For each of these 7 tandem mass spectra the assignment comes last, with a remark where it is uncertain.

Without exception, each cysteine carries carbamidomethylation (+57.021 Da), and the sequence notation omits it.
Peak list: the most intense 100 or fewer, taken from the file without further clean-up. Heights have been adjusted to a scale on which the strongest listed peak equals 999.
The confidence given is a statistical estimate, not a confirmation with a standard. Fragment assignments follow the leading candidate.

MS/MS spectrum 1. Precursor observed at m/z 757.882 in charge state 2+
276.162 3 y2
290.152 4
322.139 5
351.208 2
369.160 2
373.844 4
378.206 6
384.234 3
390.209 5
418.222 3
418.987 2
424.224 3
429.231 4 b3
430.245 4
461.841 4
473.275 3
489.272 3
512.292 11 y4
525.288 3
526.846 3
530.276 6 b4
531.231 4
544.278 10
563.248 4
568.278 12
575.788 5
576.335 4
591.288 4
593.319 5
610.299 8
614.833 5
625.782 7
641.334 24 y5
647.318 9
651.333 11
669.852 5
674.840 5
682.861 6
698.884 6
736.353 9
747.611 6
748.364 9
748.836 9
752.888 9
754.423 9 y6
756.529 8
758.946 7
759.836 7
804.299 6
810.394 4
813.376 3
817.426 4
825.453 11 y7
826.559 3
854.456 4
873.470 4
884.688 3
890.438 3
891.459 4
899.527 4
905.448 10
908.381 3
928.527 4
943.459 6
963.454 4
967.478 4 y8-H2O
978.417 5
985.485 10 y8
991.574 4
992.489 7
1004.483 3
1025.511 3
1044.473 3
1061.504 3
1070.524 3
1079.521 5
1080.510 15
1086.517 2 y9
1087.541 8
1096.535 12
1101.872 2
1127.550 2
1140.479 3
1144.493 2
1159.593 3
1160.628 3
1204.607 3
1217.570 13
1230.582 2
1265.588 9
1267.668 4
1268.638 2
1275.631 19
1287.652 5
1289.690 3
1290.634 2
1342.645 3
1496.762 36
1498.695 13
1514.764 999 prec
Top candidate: VDK[hydroxyisobutyryl]TCALEHVTR [0.35]

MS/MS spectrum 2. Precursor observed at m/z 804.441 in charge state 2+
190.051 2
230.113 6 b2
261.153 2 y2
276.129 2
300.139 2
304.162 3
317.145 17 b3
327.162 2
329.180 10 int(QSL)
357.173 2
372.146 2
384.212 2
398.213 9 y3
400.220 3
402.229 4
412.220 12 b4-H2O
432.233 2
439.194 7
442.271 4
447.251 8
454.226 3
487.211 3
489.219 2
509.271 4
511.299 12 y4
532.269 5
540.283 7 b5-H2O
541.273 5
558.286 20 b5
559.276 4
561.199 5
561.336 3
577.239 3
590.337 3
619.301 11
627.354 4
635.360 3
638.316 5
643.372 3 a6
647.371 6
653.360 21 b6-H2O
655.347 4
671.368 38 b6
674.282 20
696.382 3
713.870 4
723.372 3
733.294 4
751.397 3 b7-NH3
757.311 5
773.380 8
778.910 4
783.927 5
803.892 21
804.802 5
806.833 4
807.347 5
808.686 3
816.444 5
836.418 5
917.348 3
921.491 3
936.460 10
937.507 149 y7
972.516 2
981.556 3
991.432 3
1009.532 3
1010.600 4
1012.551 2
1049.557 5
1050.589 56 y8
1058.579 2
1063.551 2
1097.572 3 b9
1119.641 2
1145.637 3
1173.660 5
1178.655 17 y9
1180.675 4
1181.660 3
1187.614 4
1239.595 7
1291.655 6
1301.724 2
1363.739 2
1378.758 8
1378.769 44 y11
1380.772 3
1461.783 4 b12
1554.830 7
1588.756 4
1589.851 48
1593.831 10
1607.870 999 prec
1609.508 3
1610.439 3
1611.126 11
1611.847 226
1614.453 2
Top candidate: TQSLQLPK[hydroxyisobutyryl]DLHNK [0.85]
Monoisotopic mass: 1606.8679 Da; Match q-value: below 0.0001; From protein: Threonine synthase-like 2 (Thnsl2, Q80W22); Organism: Mus musculus

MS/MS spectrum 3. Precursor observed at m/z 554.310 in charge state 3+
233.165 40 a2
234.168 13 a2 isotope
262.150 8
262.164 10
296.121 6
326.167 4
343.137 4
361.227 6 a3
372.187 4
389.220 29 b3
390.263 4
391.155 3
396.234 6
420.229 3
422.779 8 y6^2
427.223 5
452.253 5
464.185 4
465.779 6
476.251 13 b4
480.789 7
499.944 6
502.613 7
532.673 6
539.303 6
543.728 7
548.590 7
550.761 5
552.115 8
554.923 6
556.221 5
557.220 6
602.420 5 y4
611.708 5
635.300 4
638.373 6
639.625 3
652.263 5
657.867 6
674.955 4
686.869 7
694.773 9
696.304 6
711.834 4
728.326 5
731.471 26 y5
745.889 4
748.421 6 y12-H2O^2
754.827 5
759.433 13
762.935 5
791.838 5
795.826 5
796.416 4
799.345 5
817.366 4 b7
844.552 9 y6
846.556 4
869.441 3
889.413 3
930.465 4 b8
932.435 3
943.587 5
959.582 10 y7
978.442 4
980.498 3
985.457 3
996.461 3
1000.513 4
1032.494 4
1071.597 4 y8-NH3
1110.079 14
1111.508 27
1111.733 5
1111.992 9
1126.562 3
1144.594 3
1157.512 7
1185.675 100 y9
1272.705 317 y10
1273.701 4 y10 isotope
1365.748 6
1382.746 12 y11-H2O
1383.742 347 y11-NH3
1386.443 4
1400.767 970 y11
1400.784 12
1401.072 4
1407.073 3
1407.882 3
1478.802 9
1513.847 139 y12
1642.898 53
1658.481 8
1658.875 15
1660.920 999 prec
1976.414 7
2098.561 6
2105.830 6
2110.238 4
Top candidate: FIQSPEDLEKLK[hydroxyisobutyryl]K [0.20]; FIQSPEDLEK[hydroxyisobutyryl]LKK [0.20]
Positional isomers that this scan does not fully resolve.

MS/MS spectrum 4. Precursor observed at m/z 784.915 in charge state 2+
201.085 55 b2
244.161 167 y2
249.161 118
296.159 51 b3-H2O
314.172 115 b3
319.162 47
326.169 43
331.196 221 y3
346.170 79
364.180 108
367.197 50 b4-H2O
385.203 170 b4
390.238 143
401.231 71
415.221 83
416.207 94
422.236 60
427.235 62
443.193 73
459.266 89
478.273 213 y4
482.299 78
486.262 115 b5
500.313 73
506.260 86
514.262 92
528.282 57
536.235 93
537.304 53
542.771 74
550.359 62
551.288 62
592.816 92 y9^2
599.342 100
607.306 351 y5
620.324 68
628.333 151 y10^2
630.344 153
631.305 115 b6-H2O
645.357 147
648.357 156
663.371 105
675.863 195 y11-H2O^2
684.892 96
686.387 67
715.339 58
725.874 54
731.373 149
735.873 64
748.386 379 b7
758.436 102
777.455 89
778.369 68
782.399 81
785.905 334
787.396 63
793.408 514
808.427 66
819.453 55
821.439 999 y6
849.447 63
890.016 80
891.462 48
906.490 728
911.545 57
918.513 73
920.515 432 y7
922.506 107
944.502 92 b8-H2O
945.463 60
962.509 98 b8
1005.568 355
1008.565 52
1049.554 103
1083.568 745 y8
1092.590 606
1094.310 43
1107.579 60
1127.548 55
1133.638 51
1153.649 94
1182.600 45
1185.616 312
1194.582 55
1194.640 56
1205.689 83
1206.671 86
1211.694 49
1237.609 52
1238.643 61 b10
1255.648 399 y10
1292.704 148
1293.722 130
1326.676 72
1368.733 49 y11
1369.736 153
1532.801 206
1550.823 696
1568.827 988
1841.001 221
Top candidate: EAIATYVK[hydroxyisobutyryl]EFSPK [0.90]
Monoisotopic mass: 1567.8134 Da; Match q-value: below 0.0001; From protein: Protein SCO1 homolog, mitochondrial (Sco1, Q5SUC9); Organism: Mus musculus

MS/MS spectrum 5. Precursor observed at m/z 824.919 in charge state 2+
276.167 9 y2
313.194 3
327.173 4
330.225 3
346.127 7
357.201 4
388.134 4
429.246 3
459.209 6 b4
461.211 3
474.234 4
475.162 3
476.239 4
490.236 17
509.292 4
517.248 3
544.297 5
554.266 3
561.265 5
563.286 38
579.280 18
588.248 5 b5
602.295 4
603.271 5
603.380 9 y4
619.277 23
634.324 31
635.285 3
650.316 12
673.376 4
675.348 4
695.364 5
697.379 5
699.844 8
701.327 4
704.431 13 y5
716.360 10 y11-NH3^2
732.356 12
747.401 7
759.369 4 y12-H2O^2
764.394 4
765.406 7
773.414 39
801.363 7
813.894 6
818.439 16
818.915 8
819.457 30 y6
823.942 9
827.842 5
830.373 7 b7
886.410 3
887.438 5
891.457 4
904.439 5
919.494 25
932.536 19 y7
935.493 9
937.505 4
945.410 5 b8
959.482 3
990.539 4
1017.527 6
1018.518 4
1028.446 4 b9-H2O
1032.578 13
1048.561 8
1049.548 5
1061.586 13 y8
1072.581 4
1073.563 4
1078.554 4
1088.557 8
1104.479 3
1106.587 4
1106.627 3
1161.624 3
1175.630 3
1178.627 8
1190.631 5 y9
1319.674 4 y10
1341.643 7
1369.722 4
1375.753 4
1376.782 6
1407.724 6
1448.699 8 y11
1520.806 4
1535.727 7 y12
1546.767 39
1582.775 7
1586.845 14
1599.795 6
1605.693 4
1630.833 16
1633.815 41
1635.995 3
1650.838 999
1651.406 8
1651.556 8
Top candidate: ISEEEELDTK[hydroxyisobutyryl]LTR [0.40]

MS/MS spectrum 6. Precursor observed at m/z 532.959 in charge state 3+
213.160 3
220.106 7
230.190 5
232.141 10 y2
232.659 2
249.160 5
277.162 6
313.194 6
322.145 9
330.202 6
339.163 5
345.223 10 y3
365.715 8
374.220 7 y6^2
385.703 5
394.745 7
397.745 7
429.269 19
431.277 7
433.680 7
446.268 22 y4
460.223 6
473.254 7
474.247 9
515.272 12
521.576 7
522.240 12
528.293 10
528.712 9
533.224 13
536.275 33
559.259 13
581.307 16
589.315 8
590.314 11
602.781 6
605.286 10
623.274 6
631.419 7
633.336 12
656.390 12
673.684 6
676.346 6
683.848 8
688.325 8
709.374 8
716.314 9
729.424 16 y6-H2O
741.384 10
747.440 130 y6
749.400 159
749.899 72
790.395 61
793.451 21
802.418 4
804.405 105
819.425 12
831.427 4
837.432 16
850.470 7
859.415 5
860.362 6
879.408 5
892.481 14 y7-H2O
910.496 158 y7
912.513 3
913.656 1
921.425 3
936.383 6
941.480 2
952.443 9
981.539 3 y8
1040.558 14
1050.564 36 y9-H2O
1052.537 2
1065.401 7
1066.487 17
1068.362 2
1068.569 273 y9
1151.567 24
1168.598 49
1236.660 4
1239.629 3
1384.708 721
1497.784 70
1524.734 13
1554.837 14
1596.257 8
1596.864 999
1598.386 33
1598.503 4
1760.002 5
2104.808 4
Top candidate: QEIRSAYK[hydroxyisobutyryl]STIGR picked at isotope +2 [0.40]

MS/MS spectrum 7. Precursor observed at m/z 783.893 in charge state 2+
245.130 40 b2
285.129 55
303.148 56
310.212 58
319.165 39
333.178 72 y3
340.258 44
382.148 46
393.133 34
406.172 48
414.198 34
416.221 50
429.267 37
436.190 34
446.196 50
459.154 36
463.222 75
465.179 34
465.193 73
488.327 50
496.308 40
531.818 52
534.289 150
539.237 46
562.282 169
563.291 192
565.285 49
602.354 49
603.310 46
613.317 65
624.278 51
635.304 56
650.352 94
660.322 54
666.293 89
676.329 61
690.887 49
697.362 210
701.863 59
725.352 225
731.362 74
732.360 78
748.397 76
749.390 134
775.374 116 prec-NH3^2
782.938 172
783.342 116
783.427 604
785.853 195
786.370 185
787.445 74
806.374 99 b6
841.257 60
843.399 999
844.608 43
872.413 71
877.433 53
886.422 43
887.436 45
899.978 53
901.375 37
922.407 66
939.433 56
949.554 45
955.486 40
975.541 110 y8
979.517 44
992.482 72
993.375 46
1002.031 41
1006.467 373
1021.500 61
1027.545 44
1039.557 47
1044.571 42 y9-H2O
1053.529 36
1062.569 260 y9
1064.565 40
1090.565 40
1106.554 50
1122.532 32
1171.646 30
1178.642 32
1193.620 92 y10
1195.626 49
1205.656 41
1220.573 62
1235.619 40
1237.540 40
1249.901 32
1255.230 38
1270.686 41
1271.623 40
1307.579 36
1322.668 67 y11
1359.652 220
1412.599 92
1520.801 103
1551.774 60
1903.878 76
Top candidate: LMEMSK[hydroxyisobutyryl]DSLLGEK [0.30]; LMEMSKDSLLGEK[hydroxyisobutyryl] [0.10]
Positional isomers that this scan does not fully resolve.

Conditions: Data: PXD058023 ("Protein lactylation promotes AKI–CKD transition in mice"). The sample was obtained from Mus musculus. Cleaved with trypsin. Acquisition instrument: timsTOF Pro. The software merged each recognised isotope cluster into one peak at charge 1.